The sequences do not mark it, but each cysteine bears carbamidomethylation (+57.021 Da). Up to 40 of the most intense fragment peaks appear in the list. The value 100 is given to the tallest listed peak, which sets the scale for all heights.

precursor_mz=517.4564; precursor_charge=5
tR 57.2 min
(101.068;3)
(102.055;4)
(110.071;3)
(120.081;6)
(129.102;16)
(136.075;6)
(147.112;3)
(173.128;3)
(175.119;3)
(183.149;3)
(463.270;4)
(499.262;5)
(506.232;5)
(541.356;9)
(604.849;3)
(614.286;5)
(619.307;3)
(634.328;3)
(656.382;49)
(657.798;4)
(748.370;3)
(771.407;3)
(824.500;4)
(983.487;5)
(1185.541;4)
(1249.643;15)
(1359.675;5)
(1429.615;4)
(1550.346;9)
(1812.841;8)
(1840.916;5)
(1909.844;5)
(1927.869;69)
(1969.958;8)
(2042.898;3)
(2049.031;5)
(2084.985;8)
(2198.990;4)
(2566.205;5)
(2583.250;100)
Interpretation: RLGGDDEERESSLRPDDDRIPR
Assignment confidence: fairly high
Competing matches: none
Modifications: none
Chemical formula: C103H171N37O41
Bonds covered: 9 of 21
Source protein: Eukaryotic translation initiation factor 3 subunit A (Eif3a, P23116)
Protein positions: 938-959
Protein's organism: Mus musculus
Residues whose order the peaks leave open: R1-D5, E8-R14, P15-D16, I20-P21
Peak labels: 102.055 imm E; 175.119 y1; 499.262 b5; 506.232 b9-NH3^2; 541.356 y4; 614.286 b6; 656.382 y5; 771.407 y6; 983.487 y8; 1812.841 b16; 1840.916 y15; 1909.844 b17-H2O; 1927.869 b17; 1969.958 y16; 2042.898 b18; 2084.985 y17; 2198.990 b19; 2583.250 parent

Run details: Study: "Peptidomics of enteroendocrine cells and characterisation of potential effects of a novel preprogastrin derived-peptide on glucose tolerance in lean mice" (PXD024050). The specimen is from Mus musculus. No protease step here; the peptides were measured undigested. The spectra were recorded on Q Exactive.